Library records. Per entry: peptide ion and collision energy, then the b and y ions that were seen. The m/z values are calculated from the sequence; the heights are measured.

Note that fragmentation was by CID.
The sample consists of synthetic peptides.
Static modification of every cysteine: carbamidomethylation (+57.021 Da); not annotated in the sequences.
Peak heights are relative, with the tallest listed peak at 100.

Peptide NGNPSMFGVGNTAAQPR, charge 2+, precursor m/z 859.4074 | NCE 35
272.172 28 y2
286.115 4 b3
383.167 12 b4
400.230 29 y3
457.246 4 y9(2+)
470.199 10 b5
471.267 19 y4
542.305 21 y5
559.291 3 y11(2+)
601.240 15 b6
643.352 26 y6
668.327 5 y13(2+)
716.854 91 y14(2+)
748.308 18 b7
802.386 13 y16(2+)
805.330 25 b8
814.417 100 y8
904.398 26 b9
913.485 64 y9
961.420 12 b10
970.506 70 y10
1075.463 16 b11
1117.575 49 y11
1176.510 7 b12
1247.547 10 b13
1248.615 16 y12
1318.584 13 b14
1335.647 8 y13
1432.700 37 y14
1446.643 29 b15
1543.696 2 b16

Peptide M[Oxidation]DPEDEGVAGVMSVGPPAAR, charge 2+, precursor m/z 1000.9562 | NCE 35
317.193 1 y3
360.122 1 b3
414.246 2 y4
489.165 3 b4
511.299 36 y5
521.279 1 y11(2+)
568.320 100 y6
604.192 7 b5
606.332 1 y13(2+)
667.389 22 y7
699.364 1 y15(2+)
733.234 14 b6
754.421 45 y8
790.256 5 b7
821.399 1 y17(2+)
869.925 71 y18(2+)
885.461 61 y9
889.324 36 b8
927.439 3 y19(2+)
960.362 35 b9
984.530 12 y10
1017.383 6 b10
1041.551 62 y11
1112.588 72 y12
1116.451 32 b11
1211.656 8 y13
1247.492 27 b12
1268.678 28 y14
1334.524 11 b13
1397.721 18 y15
1433.592 46 b14
1490.614 31 b15
1512.748 7 y16
1587.667 1 b16
1641.790 1 y17
1684.719 1 b17
1738.843 2 y18
1755.756 3 b18
1826.794 5 b19
1853.870 1 y19

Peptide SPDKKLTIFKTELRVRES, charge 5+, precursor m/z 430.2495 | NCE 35
185.092 11 b2
186.108 2 b5(3+)
196.100 1 y3(2+)
216.126 1 y5(3+)
235.092 3 y2
253.821 1 y6(3+)
257.485 1 b7(3+)
278.658 3 b5(2+)
295.180 1 b8(3+)
300.119 37 b3
323.685 1 y5(2+)
330.517 8 y8(3+)
335.200 4 b6(2+)
344.203 2 b9(3+)
380.227 70 y6(2+)
385.724 28 b7(2+)
386.901 8 b10(3+)
391.194 4 y3
422.238 22 y10(3+)
442.266 3 b8(2+)
444.749 21 y7(2+)
459.933 11 y11(3+)
490.262 8 y4
493.616 20 y12(3+)
495.272 44 y8(2+)
501.292 4 b13(3+)
515.800 100 b9(2+)
531.310 25 y13(3+)
553.326 1 b14(3+)
556.309 2 b5
559.320 37 y9(2+)
574.009 18 y14(3+)
579.848 12 b10(2+)
586.349 2 b15(3+)
630.372 1 b11(2+)
632.854 19 y10(2+)
638.383 2 b16(3+)
646.363 1 y5
655.049 3 y16(3+)
669.393 1 b6
681.397 1 b17(3+)
687.400 1 y17(3+)
689.396 5 y11(2+)
739.920 3 y12(2+)
751.435 1 b13(2+)
759.447 1 y6
770.441 1 b7
796.462 2 y13(2+)
829.485 1 b14(2+)
860.509 1 y14(2+)
883.525 1 b8
924.557 1 y15(2+)
989.537 1 y8
1030.593 1 b9
1030.597 1 y17(2+)
1117.632 1 y9

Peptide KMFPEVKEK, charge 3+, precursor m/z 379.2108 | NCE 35
147.113 4 y1
202.629 1 y3(2+)
204.109 1 b3(2+)
252.163 100 y4(2+)
252.636 19 b4(2+)
260.143 1 b2
276.155 5 y2
316.684 1 y5(2+)
317.157 1 b5(2+)
365.211 19 y6(2+)
366.691 1 b6(2+)
404.250 13 y3
407.211 4 b3
430.739 1 b7(2+)
438.745 32 y7(2+)
503.319 13 y4
504.264 49 b4
504.265 49 y8(2+)
632.361 2 y5
633.307 19 b5
729.414 17 y6
732.375 2 b6
860.470 1 b7
876.483 1 y7

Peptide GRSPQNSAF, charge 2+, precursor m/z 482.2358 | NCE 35
166.086 29 y1
214.130 4 b2
237.123 9 y2
263.640 1 b5(2+)
301.162 3 b3
320.662 1 b6(2+)
324.155 4 y3
364.178 1 b7(2+)
398.215 1 b4
399.696 100 b8(2+)
438.198 7 y4
453.725 1 y8(2+)
526.273 10 b5
566.257 1 y5
640.316 10 b6
663.310 3 y6
727.348 15 b7
750.342 8 y7
798.385 72 b8

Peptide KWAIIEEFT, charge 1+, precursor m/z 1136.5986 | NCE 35
315.182 1 b2
386.219 1 b3
396.177 1 y3
499.303 6 b4
525.219 1 y4
612.387 15 b5
638.303 1 y5
741.429 16 b6
751.387 1 y6
822.424 1 y7
870.472 42 b7
1008.504 5 y8
1017.540 100 b8